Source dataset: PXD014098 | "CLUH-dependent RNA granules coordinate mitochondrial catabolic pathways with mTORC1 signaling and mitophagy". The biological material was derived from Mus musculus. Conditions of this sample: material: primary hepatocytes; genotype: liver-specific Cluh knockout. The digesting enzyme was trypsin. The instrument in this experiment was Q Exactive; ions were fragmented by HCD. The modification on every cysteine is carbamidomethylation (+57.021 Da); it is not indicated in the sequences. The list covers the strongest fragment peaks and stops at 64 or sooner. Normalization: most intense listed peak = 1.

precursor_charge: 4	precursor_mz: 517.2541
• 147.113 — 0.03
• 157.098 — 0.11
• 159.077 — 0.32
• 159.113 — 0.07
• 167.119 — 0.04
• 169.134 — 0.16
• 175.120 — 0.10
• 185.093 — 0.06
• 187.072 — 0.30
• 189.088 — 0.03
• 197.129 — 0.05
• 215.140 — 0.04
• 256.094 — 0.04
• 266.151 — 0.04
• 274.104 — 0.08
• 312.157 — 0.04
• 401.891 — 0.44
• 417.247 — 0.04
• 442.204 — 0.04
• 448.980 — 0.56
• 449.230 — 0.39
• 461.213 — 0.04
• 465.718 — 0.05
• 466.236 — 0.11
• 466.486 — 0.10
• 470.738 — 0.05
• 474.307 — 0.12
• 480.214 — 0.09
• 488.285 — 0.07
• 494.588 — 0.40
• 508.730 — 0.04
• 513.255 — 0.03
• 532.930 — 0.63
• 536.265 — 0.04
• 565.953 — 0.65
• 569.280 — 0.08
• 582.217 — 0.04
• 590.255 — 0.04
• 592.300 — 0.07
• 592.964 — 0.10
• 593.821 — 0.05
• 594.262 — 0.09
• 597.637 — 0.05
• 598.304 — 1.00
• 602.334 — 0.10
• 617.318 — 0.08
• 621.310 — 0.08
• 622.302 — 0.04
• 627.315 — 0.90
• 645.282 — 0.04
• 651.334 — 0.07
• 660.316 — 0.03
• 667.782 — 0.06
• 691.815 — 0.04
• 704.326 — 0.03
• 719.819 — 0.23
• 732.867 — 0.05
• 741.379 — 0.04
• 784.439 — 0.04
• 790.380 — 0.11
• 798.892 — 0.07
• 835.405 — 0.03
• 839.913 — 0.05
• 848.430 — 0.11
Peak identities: 175.12: y1; 474.31: y4; 602.33: y11++; 401.89: y11+++; 741.38: y13++; 494.59: y13+++; 798.89: y14++; 532.93: y14+++; 848.43: y15++; 565.95: y15+++; 598.30: y16+++; 448.98: y16++++; 627.32: y17+++; 470.74: y17++++; 187.07: b2; 274.10: b3; 593.82: y11-NH3++; 651.33: y12-NH3++; 732.87: y13-NH3++; 790.38: y14-NH3++; 839.91: y15-NH3++; 256.09: b3-H2O; 159.08: a2; 157.10: internal SP-CO; 169.13: internal PV-CO; 185.09: internal SP; 197.13: internal PV; 312.16: internal PVD; 449.23: y16++++ M+1
Sequence: GESPVDYDGGRTRSDIVSR - probable, 90%
Mods: none
Mass error: +2.3 ppm
Bond coverage: 8 of 18
Protein: Protein disulfide-isomerase A6 (Pdia6, Q922R8)
Precursor neutral mass: 2064.987 Da
Stretches of unproven order: G1-E2, Y7-D8, G9-D15, I16-S18